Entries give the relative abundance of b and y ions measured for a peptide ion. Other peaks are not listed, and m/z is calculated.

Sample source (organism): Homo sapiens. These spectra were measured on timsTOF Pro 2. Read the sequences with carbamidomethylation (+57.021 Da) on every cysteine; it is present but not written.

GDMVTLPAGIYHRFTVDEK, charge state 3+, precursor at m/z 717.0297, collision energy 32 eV
276.155,32 = y2
304.096,59 = b3
403.165,19 = b4
504.212,46 = b5
617.296,45 = b6
682.852,35 = y11 2+
718.370,57 = y12 2+
766.896,68 = y13 2+
823.438,25 = y14 2+
873.962,100 = y15 2+
894.468,37 = y7
923.497,43 = y16 2+
937.467,35 = b17 2+
989.017,42 = y17 2+
1001.988,40 = b18 2+
1194.590,4 = y9
1532.786,17 = y13

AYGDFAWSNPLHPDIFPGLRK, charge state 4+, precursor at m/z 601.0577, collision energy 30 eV
235.108,39 = b2
285.690,11 = y5 2+
303.214,44 = y2
407.156,40 = b4
415.766,42 = y7 2+
473.319,55 = y4
521.806,95 = y9 2+
554.225,52 = b5
570.372,59 = y5
590.335,58 = y10 2+
625.262,4 = b6
646.877,36 = y11 2+
695.404,58 = y12 2+
717.441,19 = y6
752.425,84 = y13 2+
795.941,100 = y14 2+
811.341,11 = b7
830.525,27 = y7
888.981,70 = y15 2+
898.373,47 = b8
924.499,30 = y16 2+
1042.604,5 = y9
1179.663,27 = y10
1389.800,28 = y12

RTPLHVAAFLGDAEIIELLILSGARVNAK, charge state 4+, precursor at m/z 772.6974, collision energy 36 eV
303.180,60 = b5 2+
388.232,94 = b7 2+
423.751,38 = b8 2+
431.261,41 = y4
468.293,76 = b4
497.285,73 = b9 2+
553.827,41 = b10 2+
571.356,30 = y11 2+
582.338,40 = b11 2+
605.352,78 = b5
639.851,46 = b12 2+
658.399,33 = y6
675.370,45 = b13 2+
692.420,25 = y13 2+
704.420,44 = b6
715.421,47 = y7
739.891,100 = b14 2+
748.962,51 = y14 2+
775.457,29 = b7
796.433,34 = b15 2+
802.453,77 = y8
805.504,36 = y15 2+
846.494,40 = b8
870.025,39 = y16 2+
905.543,52 = y17 2+
915.537,60 = y9
917.497,41 = b17 2+
963.057,22 = y18 2+
974.039,41 = b18 2+
991.568,49 = y19 2+
993.563,41 = b9
1028.621,69 = y10
1030.581,48 = b19 2+
1048.110,52 = y20 2+
1121.644,38 = y21 2+
1141.705,31 = y11
1157.162,28 = y22 2+
1163.668,33 = b11
1192.681,33 = y23 2+
1254.789,19 = y12
1278.695,25 = b12
1349.732,31 = b13
1496.916,25 = y14
1610.000,24 = y15

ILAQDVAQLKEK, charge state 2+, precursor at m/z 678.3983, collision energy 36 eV
404.250,74 = y3
517.334,59 = y4
541.298,29 = b5
640.366,62 = b6
645.393,63 = y5
711.404,65 = b7
716.430,100 = y6
815.499,72 = y7
839.462,45 = b8
930.525,94 = y8
952.546,58 = b9
1058.584,62 = y9
1129.621,50 = y10

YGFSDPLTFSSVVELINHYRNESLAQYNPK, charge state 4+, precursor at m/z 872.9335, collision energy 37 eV
244.166,82 = y2
368.160,100 = b3
455.193,8 = b4
570.219,97 = b5
660.339,85 = y11 2+
667.272,48 = b6
720.367,6 = y6
741.870,65 = y12 2+
780.356,39 = b7
833.452,42 = y7
867.421,64 = y14 2+
881.404,43 = b8
920.484,39 = y8
923.963,56 = y15 2+
980.505,50 = y16 2+
1028.472,30 = b9
1045.027,71 = y17 2+
1094.561,78 = y18 2+
1115.504,21 = b10
1144.095,41 = y19 2+
1187.611,30 = y20 2+
1202.536,11 = b11
1231.127,45 = y21 2+
1304.661,59 = y22 2+
1355.185,93 = y23 2+

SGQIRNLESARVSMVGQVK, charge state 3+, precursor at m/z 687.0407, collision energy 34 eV
246.181,37 = y2
385.219,69 = b7 2+
431.261,36 = y4
656.347,28 = b6
661.370,39 = y6
699.876,100 = b13 2+
748.402,28 = y7
765.396,79 = b14 2+
769.432,21 = b7
814.930,89 = b15 2+
843.441,12 = b16 2+
847.471,79 = y8
894.001,32 = y16 2+
898.474,52 = b8
907.471,70 = b17 2+
957.005,54 = b18 2+
986.541,75 = y18 2+
1056.543,40 = b10

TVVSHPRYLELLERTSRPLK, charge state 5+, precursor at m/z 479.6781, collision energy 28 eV
260.197,96 = y2
429.269,92 = y7 2+
550.333,17 = y9 2+
600.383,26 = y5
606.875,81 = y10 2+
671.396,98 = y11 2+
701.430,82 = y6
809.470,100 = y13 2+
940.500,74 = b8

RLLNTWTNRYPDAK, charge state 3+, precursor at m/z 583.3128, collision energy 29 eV
218.150,24 = y2
333.177,18 = y3
392.727,15 = b6 2+
430.230,8 = y4
497.319,10 = b4
575.786,5 = y9 2+
578.323,28 = b9 2+
593.293,11 = y5
598.367,27 = b5
626.309,10 = y10 2+
659.854,38 = b10 2+
708.381,15 = b11 2+
749.394,12 = y6
765.894,100 = b12 2+
784.446,9 = b6
801.413,26 = b13 2+
863.437,13 = y7
964.485,23 = y8
999.537,16 = b8
1150.564,14 = y9